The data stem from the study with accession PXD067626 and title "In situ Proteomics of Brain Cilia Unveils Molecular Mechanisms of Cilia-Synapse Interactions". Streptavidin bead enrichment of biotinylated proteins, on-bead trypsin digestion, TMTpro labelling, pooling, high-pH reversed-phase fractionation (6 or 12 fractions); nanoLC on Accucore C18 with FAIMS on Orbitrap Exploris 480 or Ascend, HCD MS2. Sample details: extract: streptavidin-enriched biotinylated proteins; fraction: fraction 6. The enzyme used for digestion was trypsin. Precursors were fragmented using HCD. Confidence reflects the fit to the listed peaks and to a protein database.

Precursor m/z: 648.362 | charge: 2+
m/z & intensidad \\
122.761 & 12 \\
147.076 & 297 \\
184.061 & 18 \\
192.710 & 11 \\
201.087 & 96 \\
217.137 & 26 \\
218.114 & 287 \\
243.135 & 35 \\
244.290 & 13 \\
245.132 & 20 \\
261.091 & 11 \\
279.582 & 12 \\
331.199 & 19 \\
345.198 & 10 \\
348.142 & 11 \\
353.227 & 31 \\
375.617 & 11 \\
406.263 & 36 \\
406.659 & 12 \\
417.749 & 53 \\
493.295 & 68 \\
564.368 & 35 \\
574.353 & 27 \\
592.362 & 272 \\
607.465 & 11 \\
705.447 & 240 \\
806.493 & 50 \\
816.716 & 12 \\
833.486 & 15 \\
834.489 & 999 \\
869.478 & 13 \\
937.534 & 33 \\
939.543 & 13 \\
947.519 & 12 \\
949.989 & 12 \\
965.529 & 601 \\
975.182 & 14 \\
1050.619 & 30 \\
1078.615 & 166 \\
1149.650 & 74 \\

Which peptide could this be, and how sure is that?
(tmtpro)-TSVLEMIAQ
Confidence in the match: 0.99

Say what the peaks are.
147.076: y1+, 201.087: y2-NH3+, 217.137: internal-MI-CO, 218.114: y2+, 243.135: internal-LE, 245.132: internal-MI, 261.091: internal-EM, 331.199: y3+, 406.263: b1+, 493.295: b2+, 564.368: a3+, 574.353: b3-H2O+, 592.362: b3+, 705.447: b4+, 806.493: a5+, 834.489: b5+, 937.534: a6+, 947.519: b6-H2O+, 965.529: b6+, 1050.619: a7+, 1078.615: b7+, 1149.650: b8+

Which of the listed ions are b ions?
b1, b2, b3, b4, b5, b6, b7 and b8.